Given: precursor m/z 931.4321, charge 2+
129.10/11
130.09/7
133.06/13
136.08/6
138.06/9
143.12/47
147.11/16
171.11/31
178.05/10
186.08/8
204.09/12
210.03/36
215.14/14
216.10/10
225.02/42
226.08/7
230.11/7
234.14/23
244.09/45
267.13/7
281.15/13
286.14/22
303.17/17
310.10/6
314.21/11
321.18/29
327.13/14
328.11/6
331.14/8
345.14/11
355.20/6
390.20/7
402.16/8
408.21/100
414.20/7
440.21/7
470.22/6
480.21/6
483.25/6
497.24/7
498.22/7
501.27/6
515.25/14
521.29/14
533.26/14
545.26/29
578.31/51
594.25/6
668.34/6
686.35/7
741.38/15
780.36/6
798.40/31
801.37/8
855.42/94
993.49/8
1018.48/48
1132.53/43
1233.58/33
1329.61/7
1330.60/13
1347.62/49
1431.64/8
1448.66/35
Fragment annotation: 147.11 y1+, 234.14 y2+, 321.18 y3+, 408.21 y4+, 521.29 y5+, 578.31 y6+, 741.38 y7+, 798.40 y8+, 855.42 y9+, 1018.48 y10+, 1132.53 y11+, 1233.58 y12+, 1347.62 y13+, 1448.66 y14+, 171.11 b2+, 286.14 b3+, 414.20 b4+, 515.25 b5+, 129.10 y1-H2O+, 130.09 y1-NH3+, 303.17 y3-H2O+, 390.20 y4-H2O+, 1329.61 y13-H2O+, 1330.60 y13-NH3+, 1431.64 y14-NH3+, 497.24 b5-H2O+, 498.22 b5-NH3+, 143.12 a2+, 216.10 internal-TN, 230.11 internal-QT, 244.09 internal-DQ, 327.13 internal-DQT-H2O, 345.14 internal-DQT, 136.08 immonium Y
Matches:
1. GIDQTNTNYGGYGISSSK | very strong
Protein match: Serine protease K12H4.7 (PLOB_00012530, A0ABN8NEW1); Residues: 417-434; Species: Porites lobata; Order not shown by the fragments: G1-I2

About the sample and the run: Sample organism: Porites lobata. Conditions of this sample: material: coral fragment; extract: host S9 post-mitochondrial protein fraction, tryptic digest. Digest: trypsin. Run on Q Exactive, fragmented with HCD.